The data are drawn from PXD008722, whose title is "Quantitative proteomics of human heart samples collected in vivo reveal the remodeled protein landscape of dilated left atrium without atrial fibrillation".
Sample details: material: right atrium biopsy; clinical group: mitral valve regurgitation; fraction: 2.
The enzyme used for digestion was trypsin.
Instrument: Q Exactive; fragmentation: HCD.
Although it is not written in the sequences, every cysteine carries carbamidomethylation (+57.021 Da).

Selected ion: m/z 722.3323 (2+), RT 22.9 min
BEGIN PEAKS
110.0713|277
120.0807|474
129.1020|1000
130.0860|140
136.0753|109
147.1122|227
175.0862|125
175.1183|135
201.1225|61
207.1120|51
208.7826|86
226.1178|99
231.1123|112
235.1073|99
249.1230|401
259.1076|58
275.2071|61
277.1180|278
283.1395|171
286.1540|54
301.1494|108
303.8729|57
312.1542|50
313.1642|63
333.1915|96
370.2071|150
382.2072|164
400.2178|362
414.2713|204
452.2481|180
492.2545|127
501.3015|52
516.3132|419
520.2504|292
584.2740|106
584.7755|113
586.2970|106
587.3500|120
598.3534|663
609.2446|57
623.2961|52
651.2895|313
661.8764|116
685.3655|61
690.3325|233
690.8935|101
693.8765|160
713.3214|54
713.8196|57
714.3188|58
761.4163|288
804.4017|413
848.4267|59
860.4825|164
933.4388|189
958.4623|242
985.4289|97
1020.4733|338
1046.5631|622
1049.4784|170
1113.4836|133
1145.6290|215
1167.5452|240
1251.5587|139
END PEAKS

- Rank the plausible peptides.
  EFFSEGCAPGSKK
Estimated confidence: high, 99%
Not ruled out: n/a

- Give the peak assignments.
  y1-H2O+ at 129.1020; imm(F) at 120.0807; y5+ at 516.3132; y8+ at 804.4017; a2+ at 249.1230; y10+ at 1020.4733; b2+ at 277.1180; y11+ at 1167.5452; y1+ at 147.1122; y9+ at 933.4388; PGSK internal at 370.2071; y1-NH3+ at 130.0860; y6+ at 587.3500; y11++ iso1 at 584.7755; y11++ at 584.2740; APG internal at 226.1178; y2+ at 275.2071; parent-NH3++ iso1 at 714.3188; b2-H2O+ at 259.1076; parent-NH3++ at 713.8196; parent-H2O++ at 713.3214

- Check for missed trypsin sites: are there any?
  n = 1; after K12.

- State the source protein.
  Serotransferrin (TF, P02787), residues 497 to 509.